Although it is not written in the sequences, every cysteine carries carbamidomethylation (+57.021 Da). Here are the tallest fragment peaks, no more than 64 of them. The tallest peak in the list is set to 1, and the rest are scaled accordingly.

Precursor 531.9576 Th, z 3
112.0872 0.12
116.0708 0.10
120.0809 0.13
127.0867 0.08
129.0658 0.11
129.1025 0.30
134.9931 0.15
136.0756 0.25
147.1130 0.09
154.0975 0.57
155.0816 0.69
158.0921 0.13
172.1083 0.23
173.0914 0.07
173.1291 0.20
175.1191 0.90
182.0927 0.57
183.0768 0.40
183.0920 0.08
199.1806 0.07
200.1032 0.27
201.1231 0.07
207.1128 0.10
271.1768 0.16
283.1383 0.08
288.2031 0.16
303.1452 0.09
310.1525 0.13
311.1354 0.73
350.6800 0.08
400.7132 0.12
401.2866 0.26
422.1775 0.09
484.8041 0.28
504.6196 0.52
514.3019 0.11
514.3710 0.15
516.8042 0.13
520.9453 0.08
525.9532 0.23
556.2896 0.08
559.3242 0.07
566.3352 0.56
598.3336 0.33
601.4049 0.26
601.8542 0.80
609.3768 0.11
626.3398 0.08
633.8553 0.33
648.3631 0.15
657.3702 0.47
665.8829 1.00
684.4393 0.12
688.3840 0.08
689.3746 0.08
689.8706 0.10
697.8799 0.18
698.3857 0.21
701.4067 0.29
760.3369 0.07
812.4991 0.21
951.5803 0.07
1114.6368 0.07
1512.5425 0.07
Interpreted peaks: 665.8829 y11-CH4SO++; 175.1191 y1; 601.8542 y10-CH4SO++; 311.1354 b3-NH3; 182.0927 b2-H2O; 566.3352 y9-CH4SO++; 183.0768 b2-NH3; 598.3336 y9++; 633.8553 y10++; 484.8041 y8-CH4SO++; 200.1032 b2; 601.4049 y5; 401.2866 y3; 136.0756 imm(Y); 172.1083 a2; 525.9532 precursor-H2O+++; 698.3857 y11++ isotope; 812.4991 y7-CH4SO; 697.8799 y11++; 288.2031 y2; 271.1768 y2-NH3; 514.3710 y4; 516.8042 y8++; 158.0921 y1-NH3; 310.1525 b3-H2O; 112.0872 imm(R-NH3); 684.4393 y6-CH4SO; 689.8706 y11-NH3++ isotope; 350.6800 b6-H2O++; 689.3746 y11-NH3++
Match: QAQAYRQM(+15.99)SLLLR, probability 0.99
Formula: C68H116N22O20S | Precursor error: +3.3 ppm | Share of listed intensity explained: 63% | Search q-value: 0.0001 | Protein's organism: Arabidopsis thaliana | Precursor neutral mass: 1592.851 Da | Residues the ladder does not order: Q1-A2, R6-M8

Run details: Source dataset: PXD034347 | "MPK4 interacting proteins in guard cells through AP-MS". Organism of origin: Arabidopsis thaliana. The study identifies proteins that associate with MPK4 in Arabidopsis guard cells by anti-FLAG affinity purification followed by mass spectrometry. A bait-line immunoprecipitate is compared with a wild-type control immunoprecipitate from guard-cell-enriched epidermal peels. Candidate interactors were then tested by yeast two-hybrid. Conditions of this sample: treatment: bait: anti-FLAG immunoprecipitation; extract: anti-FLAG immunoprecipitate. Digestion was done with trypsin. Which instrument and fragmentation? Q Exactive and HCD.